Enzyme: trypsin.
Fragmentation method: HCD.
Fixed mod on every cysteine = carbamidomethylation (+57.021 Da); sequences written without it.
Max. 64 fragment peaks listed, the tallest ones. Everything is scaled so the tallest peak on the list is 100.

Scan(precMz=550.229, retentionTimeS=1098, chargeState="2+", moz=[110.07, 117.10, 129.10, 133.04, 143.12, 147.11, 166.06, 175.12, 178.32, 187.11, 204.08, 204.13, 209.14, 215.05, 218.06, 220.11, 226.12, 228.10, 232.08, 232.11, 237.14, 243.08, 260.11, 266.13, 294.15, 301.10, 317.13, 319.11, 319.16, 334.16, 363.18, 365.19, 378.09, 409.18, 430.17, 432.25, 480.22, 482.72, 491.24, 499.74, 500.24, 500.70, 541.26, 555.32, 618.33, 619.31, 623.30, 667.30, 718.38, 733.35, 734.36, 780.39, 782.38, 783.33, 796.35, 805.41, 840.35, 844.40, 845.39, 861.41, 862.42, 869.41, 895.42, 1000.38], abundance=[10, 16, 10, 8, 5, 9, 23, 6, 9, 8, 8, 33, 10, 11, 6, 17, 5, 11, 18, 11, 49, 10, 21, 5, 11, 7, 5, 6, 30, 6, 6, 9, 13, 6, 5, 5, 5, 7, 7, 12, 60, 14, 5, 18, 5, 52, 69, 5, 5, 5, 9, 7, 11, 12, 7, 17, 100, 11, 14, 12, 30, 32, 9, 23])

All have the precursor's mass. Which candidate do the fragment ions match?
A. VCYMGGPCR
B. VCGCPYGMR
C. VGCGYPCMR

Answer: B

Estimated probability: 0.99
Interpreted peaks: y1+ (175.12), y3+ (363.18), y5+ (623.30), y6+ (783.33), y7+ (840.35), y8+ (1000.38), y8++ (500.70), b2+ (260.11), b3+ (317.13), a2+ (232.11), int CGC (378.09), imm. C(cam) (133.04)